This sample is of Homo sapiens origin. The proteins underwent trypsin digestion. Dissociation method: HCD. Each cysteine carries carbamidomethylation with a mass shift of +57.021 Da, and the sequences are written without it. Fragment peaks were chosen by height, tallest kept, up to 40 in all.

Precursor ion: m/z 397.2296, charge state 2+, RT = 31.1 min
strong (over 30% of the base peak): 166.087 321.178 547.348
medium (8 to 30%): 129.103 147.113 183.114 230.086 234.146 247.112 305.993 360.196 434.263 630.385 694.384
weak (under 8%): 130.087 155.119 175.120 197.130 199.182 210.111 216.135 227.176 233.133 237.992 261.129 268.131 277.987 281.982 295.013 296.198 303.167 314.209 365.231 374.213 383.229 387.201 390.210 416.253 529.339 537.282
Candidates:
1. VM[Oxidation]LISSK (99%)
Share of listed intensity explained: 65% | Protein: NMDA receptor synaptonuclear signaling and neuronal migration factor (NSMF, Q6X4W1) | Protein positions: 348-354 | Residues the ladder does not order: none
Peak assignments:
  547.348 y5+
  321.178 y3+
  630.385 y6-CH4SO+
  694.384 y6+
  247.112 b2+
  129.103 y1-H2O+
  434.263 y4+
  183.114 b2-CH4SO+
  234.146 y2+
  147.113 y1+
  360.196 b3+
  130.087 y1-NH3+
  227.176 internal-LI
  199.182 internal-LI-CO
  365.231 precursor-CH4SO++
  374.213 internal-M[Oxidation]LI
  216.135 y2-H2O+
  303.167 y3-H2O+
  296.198 b3-CH4SO+
  261.129 internal-M[Oxidation]L
  233.133 internal-M[Oxidation]L-CO
  529.339 y5-H2O+
  416.253 y4-H2O+
  314.209 internal-LIS